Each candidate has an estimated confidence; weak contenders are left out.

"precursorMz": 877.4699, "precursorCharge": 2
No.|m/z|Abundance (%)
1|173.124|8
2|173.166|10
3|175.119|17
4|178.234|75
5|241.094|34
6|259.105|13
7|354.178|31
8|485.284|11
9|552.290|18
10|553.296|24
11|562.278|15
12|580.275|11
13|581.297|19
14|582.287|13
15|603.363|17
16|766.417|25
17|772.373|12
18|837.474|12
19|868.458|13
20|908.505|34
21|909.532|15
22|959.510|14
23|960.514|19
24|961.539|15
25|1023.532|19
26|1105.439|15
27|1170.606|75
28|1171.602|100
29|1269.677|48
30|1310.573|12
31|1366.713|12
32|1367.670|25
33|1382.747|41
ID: NGSIIVFDAAYAPFIR (0.99)
Monoisotopic mass: 1752.9199 Da; Share of listed intensity explained: 60%; Bond coverage: 10 of 15
Fragment ions:
m/z 175.12: y1
m/z 241.09: b3-H2O
m/z 259.11: b3
m/z 354.18: b4-H2O
m/z 485.28: b5
m/z 603.36: y5
m/z 766.42: y6
m/z 837.47: y7
m/z 868.46: prec-H2O(2+)
m/z 908.51: y8
m/z 1023.53: y9
m/z 1170.61: y10
m/z 1171.60: y10 isotope
m/z 1269.68: y11
m/z 1382.75: y12

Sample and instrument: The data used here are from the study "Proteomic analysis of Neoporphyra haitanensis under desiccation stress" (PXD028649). Sample: Pyropia haitanensis. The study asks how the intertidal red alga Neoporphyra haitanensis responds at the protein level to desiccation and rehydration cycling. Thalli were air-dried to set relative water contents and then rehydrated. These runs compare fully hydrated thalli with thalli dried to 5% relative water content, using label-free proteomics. Sample conditions: material: thalli; treatment: hydrated (control). Digest: trypsin. Tandem mass spectra were obtained on Orbitrap Fusion Lumos by means of HCD fragmentation.